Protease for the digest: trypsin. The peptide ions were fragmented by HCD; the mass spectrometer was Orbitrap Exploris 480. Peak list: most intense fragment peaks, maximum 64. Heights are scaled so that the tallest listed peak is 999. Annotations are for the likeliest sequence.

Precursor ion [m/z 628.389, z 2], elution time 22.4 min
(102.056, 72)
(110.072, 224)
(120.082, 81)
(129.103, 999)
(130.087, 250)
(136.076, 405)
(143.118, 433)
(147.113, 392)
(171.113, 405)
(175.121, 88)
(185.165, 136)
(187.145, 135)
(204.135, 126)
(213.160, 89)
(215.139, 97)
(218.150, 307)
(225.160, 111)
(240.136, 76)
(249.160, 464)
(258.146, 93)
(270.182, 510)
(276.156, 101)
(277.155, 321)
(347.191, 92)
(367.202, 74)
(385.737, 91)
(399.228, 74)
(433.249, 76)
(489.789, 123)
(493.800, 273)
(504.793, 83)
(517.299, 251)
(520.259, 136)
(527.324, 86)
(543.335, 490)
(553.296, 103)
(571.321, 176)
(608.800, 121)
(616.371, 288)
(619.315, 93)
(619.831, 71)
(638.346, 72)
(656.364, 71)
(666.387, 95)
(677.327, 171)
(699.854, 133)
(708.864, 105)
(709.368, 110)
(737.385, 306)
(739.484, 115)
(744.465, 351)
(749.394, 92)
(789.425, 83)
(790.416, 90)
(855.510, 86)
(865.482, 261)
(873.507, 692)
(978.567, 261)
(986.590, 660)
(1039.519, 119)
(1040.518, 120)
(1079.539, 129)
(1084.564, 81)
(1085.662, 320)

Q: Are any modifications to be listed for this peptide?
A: No, none.

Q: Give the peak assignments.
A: 102.056 (imm. E), 129.103 (y_1-H2O), 130.087 (y_1-NH3), 143.118 (a_2), 147.113 (y_1), 171.113 (b_2), 185.165 (IV-CO internal), 213.160 (IV internal), 218.150 (y_2), 240.136 (EK-H2O internal), 258.146 (EK internal), 270.182 (b_3), 347.191 (y_3), 399.228 (VGLE internal), 493.800 (y_9 2+), 517.299 (y_5), 543.335 (y_10 2+), 616.371 (y_6), 744.465 (y_7), 873.507 (y_8), 986.590 (y_9), 1085.662 (y_10)

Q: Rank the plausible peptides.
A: GIVIEKVGLEAK
Probability correct: 99%
Another precursor seems to contribute: RYVEELTSTHISVYGK, 3+, precursor 628.00. Ions: 204.135 (y_2), 367.202 (y_3), 553.296 (y_5), 666.387 (y_6), 677.327 (b_5), 790.416 (b_6), 1079.539 (b_9)